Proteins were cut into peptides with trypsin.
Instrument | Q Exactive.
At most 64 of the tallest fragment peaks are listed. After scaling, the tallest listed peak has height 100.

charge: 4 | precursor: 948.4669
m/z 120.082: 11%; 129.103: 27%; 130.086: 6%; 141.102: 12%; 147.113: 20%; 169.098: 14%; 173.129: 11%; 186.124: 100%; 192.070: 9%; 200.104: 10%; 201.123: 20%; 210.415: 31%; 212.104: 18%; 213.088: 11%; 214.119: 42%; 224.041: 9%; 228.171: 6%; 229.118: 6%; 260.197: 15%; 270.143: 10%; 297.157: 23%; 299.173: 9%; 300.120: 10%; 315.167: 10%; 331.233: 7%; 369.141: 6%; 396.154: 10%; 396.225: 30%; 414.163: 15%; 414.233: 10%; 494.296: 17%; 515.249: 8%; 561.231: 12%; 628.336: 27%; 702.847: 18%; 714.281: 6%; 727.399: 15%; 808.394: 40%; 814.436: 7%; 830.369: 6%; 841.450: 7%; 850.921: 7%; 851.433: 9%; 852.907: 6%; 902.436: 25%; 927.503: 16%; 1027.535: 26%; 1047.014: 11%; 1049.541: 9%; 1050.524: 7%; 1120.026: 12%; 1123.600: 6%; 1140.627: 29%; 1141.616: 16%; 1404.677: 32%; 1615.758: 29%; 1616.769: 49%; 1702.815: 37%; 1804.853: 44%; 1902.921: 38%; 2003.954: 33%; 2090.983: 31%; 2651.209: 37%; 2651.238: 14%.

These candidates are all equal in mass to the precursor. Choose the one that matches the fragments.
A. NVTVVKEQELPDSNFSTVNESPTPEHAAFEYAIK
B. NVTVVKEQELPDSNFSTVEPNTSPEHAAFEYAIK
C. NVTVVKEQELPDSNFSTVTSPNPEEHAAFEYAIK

C = NVTVVKEQELPDSNFSTVTSPNPEEHAAFEYAIK.

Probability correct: 99%
Marked peaks: {"147.113": "y1", "260.197": "y2", "331.233": "y3", "494.296": "y4", "841.450": "y7", "1049.541": "y9", "1404.677": "y12", "702.847": "y12++", "1615.758": "y14", "808.394": "y14++", "1702.815": "y15", "902.436": "y16++", "1902.921": "y17", "2003.954": "y18", "2090.983": "y19", "2651.238": "y24", "214.119": "b2", "315.167": "b3", "414.233": "b4", "1027.535": "b9", "1140.627": "b10", "850.921": "b15++", "129.103": "y1-H2O", "130.086": "y1-NH3", "297.157": "b3-H2O", "396.225": "b4-H2O", "1123.600": "b10-NH3", "186.124": "a2", "173.129": "internal VT-CO", "201.123": "internal VT", "212.104": "internal PN", "213.088": "internal PD", "228.171": "internal VK", "300.120": "internal PDS", "396.154": "internal EEH", "414.163": "internal PDSN", "515.249": "internal KEQE", "561.231": "internal PDSNF", "120.082": "F immonium", "1616.769": "y14 M+1"}